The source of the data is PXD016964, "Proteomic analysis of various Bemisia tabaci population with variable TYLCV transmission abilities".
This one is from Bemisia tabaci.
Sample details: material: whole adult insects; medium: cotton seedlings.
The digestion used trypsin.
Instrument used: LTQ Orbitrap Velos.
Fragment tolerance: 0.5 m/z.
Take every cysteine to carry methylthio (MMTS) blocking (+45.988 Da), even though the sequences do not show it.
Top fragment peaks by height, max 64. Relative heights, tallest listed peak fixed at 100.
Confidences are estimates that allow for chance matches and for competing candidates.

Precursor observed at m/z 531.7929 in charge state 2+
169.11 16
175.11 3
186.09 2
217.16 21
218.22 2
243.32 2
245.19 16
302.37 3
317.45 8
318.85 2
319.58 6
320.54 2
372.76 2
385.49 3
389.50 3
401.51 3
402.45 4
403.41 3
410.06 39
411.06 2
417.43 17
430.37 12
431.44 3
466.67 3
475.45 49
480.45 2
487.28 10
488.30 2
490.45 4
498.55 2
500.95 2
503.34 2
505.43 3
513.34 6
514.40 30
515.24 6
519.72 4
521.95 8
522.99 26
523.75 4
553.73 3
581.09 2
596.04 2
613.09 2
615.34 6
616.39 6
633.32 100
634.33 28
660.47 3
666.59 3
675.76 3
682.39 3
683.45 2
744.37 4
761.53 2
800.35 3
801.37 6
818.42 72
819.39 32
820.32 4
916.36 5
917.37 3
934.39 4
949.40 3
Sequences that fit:
  LMGQPFNKK (0.99)
Modifications: none; Molecular formula: C48H79N13O12S; Precursor error: +1.9 ppm; From protein: EF-hand domain-containing protein (BEMITA_LOCUS8255, A0A9P0AB53); Species: Bemisia tabaci; Precursor neutral mass: 1061.571 Da
Identified fragments:
m/z 217.16: a2
m/z 245.19: b2
m/z 317.45: y5++
m/z 410.06: y7++
m/z 430.37: b4
m/z 431.44: b4 M+1
m/z 475.45: y8++
m/z 522.99: precursor-H2O++
m/z 616.39: y5-NH3
m/z 633.32: y5
m/z 634.33: y5 M+1
m/z 744.37: y6-NH3
m/z 761.53: y6
m/z 801.37: y7-NH3
m/z 818.42: y7
m/z 819.39: y7 M+1
m/z 916.36: b8
m/z 917.37: b8 M+1
m/z 949.40: y8